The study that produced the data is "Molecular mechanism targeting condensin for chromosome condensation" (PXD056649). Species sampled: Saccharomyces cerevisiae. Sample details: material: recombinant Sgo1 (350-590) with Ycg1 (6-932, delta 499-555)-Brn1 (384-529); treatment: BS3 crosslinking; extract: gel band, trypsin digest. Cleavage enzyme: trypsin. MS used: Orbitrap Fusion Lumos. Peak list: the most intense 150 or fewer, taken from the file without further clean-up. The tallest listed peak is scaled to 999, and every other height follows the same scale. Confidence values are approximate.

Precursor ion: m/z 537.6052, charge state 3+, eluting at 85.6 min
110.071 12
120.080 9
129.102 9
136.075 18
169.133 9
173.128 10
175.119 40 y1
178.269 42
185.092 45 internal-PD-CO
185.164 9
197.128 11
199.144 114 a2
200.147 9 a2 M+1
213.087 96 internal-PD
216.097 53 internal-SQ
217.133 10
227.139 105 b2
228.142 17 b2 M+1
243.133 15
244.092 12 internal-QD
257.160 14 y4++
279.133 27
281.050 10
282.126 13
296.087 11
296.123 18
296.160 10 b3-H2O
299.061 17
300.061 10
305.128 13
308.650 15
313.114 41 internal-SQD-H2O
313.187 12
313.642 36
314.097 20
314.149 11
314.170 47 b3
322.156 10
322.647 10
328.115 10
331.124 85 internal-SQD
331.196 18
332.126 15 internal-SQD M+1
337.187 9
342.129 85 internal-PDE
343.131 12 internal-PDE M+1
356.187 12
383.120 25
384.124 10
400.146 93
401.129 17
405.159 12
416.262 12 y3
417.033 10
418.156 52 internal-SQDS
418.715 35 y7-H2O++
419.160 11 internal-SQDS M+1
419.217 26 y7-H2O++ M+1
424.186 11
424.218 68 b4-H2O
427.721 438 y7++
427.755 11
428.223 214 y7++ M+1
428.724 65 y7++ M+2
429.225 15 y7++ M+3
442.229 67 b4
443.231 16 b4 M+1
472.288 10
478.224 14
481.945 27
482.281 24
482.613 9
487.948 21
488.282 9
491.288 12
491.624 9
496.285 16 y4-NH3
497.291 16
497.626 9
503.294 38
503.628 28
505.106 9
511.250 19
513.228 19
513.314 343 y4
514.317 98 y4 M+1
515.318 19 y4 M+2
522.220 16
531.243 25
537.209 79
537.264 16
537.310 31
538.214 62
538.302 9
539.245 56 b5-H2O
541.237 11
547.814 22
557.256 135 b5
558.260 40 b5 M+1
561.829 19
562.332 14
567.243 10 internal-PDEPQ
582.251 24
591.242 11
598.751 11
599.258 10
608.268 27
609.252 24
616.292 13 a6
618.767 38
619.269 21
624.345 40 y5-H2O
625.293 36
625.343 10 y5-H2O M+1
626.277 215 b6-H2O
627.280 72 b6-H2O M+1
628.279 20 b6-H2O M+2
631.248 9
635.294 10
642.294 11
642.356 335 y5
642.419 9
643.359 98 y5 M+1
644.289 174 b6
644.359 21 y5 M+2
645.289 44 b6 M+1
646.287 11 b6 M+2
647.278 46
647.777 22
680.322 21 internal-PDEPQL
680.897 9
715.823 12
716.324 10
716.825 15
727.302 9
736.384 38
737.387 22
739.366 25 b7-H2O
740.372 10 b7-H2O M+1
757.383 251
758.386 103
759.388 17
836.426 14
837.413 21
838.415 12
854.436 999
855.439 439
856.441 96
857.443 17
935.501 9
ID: (+26)-SLSQDSIPDEPQLR (0.90)
Modifications: an acetaldehyde adduct on the N-terminus
Explained intensity: 50%
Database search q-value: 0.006
Observed mass: 1609.794 Da